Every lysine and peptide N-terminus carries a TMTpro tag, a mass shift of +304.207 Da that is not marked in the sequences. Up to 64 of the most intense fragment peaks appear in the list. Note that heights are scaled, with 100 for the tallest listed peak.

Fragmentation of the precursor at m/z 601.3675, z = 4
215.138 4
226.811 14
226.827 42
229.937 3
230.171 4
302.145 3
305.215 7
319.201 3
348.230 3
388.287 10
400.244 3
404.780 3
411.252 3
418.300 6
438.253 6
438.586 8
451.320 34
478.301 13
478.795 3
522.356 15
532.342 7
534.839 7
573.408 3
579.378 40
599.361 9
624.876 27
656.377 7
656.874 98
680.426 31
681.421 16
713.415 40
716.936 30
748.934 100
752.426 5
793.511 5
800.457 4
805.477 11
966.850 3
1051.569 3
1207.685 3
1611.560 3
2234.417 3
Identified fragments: LT internal 215.14 | intact tag 305.22 | b2²⁺ 404.78 | y1 451.32 | b3²⁺ 478.30 | y2 522.36 | b4²⁺ 534.84 | y3 579.38 | b5²⁺ 599.36 | b6²⁺ 656.87 | y4 680.43 | b7²⁺ 713.42 | b8²⁺ 748.93 | y5 793.51 | b9²⁺ 805.48
Plausible peptides: {"KAM[+15.9949]LEDIAILTGAK": "99%"}
Calculated mass: 2401.4436 Da; Protein: Chaperonin GroEL (groEL, Q6MRI1); Organism: Bdellovibrio bacteriovorus; Observed mass: 2401.441 Da

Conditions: Organism: Bdellovibrio bacteriovorus HD100. The sample: strain: HD100 and K-12 MG1655; material: cell pellet; genotype: wild type; medium: Ca/HEPES buffer. Digestion: trypsin. The peptides were measured on Orbitrap Fusion Lumos.